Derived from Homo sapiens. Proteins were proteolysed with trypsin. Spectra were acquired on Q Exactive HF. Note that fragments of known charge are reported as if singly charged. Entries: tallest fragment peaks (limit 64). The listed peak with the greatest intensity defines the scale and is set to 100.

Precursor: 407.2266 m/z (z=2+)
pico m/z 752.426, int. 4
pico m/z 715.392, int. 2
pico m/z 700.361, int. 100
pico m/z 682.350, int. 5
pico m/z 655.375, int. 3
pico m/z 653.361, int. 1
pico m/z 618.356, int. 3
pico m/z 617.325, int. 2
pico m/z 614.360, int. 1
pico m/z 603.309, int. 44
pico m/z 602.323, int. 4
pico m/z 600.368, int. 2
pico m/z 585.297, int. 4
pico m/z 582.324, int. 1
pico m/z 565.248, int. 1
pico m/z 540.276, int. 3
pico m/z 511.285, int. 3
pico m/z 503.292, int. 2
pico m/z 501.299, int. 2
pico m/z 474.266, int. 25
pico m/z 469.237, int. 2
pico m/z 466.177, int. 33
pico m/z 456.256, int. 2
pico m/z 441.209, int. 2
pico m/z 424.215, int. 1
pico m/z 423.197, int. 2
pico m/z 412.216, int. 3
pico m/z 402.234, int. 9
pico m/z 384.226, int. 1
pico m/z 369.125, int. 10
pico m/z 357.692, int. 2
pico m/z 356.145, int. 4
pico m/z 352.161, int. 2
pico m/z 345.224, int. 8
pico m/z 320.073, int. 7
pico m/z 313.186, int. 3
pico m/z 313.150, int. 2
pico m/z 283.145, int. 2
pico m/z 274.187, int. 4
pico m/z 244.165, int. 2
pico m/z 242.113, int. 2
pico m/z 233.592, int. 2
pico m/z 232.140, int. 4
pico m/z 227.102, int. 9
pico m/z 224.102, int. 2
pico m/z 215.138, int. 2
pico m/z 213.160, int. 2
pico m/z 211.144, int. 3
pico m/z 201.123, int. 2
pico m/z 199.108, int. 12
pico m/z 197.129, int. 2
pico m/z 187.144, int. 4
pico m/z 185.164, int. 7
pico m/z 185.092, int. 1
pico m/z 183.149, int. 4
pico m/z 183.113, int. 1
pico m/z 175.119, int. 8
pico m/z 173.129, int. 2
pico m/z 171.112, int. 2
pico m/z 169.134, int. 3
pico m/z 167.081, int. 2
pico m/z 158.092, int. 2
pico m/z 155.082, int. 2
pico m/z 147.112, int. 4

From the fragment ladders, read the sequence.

The precursor m/z of 407.2266 at charge 2+ translates to a neutral mass of 812.439 Da.

Start at 19.018 (water plus a proton) and follow the y series from the C-terminus:
y1 175.119: +156.101 = R
y2 232.140: +57.021 = G
y3 345.224: +113.084 = L/I
y4 474.266: +129.042 = E
y5 603.309: +129.043 = E
y6 700.361: +97.052 = P
From: last y ion; to: whole peptide (MH+); difference: 113.08 = L/I

The peptide in the match is LPEELGR, at 812.439 Da by calculation. The masses do not tell L from I, so that choice is not read from the ladders.

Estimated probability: 95%
Peak labels: {"175.12": "y1 +R", "232.14": "y2 +G", "345.22": "y3 +L", "474.27": "y4 +E", "603.31": "y5 +E", "700.36": "y6 +P", "211.14": "b2 +LP", "158.09": "y1-NH3", "456.26": "y4-H2O", "585.30": "y5-H2O", "682.35": "y6-H2O", "183.15": "a2", "171.11": "internal LG", "199.11": "internal PE-CO", "227.10": "internal PE", "356.15": "internal PEE"}